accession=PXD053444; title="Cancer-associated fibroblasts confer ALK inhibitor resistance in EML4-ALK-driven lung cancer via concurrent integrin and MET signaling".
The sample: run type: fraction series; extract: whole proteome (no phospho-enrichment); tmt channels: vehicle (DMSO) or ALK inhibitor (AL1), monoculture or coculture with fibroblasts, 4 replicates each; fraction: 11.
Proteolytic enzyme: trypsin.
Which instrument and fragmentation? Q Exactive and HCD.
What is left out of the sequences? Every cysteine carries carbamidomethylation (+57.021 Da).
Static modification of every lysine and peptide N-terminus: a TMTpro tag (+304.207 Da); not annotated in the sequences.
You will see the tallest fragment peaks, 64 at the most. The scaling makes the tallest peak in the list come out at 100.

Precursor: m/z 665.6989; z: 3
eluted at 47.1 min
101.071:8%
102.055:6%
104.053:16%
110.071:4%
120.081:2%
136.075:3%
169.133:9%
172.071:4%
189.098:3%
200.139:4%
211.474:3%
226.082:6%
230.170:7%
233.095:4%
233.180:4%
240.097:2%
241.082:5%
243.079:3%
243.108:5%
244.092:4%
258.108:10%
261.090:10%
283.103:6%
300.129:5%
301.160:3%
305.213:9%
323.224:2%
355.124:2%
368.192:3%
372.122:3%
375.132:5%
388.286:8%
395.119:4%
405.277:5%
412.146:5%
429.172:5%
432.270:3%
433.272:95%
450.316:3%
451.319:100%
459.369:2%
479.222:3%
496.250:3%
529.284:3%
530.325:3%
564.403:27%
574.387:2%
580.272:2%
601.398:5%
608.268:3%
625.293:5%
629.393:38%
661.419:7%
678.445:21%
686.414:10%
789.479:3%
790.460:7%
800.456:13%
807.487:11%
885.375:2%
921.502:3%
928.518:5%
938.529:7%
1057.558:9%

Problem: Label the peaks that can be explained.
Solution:
- 451.32: y1
- 564.40: y2
- 678.45: y3
- 807.49: y4
- 938.53: y5
- 433.27: b1
- 530.33: b2
- 629.39: b3
- 686.41: b4
- 800.46: b5
- 928.52: b6
- 1057.56: b7
- 661.42: y3-NH3
- 789.48: y4-H2O
- 790.46: y4-NH3
- 921.50: y5-NH3
- 405.28: a1
- 601.40: a3
- 172.07: internal GN
- 226.08: internal EN-H2O
- 233.10: internal EM-CO
- 240.10: internal QE-H2O
- 243.08: internal EM-H2O
- 243.11: internal NQ
- 244.09: internal EN
- 258.11: internal QE
- 261.09: internal EM
- 300.13: internal GNQ
- 368.19: internal PVGN
- 375.13: internal MEN
- 429.17: internal GNQE
- 496.25: internal PVGNQ
- 625.29: internal PVGNQE
- 101.07: Imm-Q
- 102.06: Imm-E
- 104.05: Imm-M
- 305.21: cleaved tag

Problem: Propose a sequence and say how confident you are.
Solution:
1) QPVGNQEMENLK (99%)

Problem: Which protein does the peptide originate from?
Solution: Golgin subfamily A member 3 (GOLGA3, Q08378), residues 1279 to 1290.

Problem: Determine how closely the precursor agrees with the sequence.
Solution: Compared with the calculated m/z (665.6990), the error amounts to -0.2 ppm.

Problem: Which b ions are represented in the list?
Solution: b1, b2, b3, b4, b5, b6 and b7.

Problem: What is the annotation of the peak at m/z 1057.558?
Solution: For m/z 1057.558, the assignment is b7: the first 7 residues (QPVGNQE), charge 1+.